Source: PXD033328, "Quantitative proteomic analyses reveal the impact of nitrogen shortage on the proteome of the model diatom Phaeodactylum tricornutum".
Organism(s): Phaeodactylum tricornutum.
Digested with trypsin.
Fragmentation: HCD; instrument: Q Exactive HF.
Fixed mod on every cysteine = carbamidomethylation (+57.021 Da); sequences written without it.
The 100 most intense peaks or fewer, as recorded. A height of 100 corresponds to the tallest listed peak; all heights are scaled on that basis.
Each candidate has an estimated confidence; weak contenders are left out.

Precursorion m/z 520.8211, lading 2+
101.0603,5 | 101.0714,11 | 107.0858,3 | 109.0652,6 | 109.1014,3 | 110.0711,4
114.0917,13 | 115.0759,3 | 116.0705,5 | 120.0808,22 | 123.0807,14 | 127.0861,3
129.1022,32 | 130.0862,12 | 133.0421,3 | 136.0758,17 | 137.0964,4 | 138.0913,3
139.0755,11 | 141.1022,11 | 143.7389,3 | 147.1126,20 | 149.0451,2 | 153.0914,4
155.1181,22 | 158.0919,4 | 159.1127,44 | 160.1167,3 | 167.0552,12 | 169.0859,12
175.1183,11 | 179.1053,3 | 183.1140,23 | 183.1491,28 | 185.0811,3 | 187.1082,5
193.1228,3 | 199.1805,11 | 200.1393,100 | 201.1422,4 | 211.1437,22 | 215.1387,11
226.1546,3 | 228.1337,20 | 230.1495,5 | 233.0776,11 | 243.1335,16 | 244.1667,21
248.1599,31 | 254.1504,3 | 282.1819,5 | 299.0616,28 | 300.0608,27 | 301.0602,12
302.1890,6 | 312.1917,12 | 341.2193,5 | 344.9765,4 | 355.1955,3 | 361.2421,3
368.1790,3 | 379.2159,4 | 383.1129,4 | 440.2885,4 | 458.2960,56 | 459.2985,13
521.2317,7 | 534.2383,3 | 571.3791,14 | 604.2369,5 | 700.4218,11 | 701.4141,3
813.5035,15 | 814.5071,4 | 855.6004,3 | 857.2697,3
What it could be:
1. NLIELPITK: 99%
Mass error: -0.1 ppm
Bond coverage: 7 of 8
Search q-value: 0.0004
Neutral mass: 1039.628 Da
Identified fragments: a2 200.1393; y4 458.2960; y1-H2O 129.1022; y2 248.1599; b2 228.1337; y1 147.1126; y7 813.5035; y5 571.3791; y4 M+1 459.2985; int(PIT) 312.1917; y1-NH3 130.0862; y6 700.4218; b3 341.2193; y2-H2O 230.1495; a2 M+1 201.1422; y7 M+1 814.5071; y4-H2O 440.2885; y3 361.2421